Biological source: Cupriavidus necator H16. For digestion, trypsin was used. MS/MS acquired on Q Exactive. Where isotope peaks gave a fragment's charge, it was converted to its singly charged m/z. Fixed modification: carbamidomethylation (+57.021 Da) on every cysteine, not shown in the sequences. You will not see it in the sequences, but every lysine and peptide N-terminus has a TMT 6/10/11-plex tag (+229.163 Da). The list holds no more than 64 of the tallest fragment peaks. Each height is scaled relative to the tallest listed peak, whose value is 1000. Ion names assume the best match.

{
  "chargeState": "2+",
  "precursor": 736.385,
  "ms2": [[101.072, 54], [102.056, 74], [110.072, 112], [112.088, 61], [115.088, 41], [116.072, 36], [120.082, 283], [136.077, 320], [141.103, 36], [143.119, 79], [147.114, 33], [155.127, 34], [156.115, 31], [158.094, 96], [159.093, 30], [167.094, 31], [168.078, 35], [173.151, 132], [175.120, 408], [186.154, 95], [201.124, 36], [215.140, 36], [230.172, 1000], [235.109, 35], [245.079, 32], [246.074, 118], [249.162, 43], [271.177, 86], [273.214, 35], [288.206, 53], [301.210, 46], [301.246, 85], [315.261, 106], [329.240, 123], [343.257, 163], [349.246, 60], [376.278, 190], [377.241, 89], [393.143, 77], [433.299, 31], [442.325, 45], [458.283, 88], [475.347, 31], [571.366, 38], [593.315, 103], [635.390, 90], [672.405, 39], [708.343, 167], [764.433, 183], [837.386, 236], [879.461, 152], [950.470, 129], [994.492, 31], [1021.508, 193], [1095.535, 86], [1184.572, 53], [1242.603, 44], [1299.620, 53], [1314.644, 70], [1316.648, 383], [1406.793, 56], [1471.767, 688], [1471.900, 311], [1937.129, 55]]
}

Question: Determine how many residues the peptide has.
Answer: Residue count: 10.

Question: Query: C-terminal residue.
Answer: Arginine (R)

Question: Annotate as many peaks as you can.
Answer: y1 at 175.120 | y2 at 288.206 | y5 at 635.390 | y6 at 764.433 | y7 at 879.461 | y8 at 994.492 | y9 at 1095.535 | b1 at 377.241 | b3 at 593.315 | b4 at 708.343 | b5 at 837.386 | b6 at 950.470 | b7 at 1021.508 | b8 at 1184.572 | y1-NH3 at 158.094 | y2-NH3 at 271.177 | a1 at 349.246 | precursor at 1471.767 | imm E at 102.056 | imm R-NH3 at 112.088 | imm F at 120.082 | imm Y at 136.077 | tag ion at 230.172

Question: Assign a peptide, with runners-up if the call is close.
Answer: FTDDELAYLR, 99%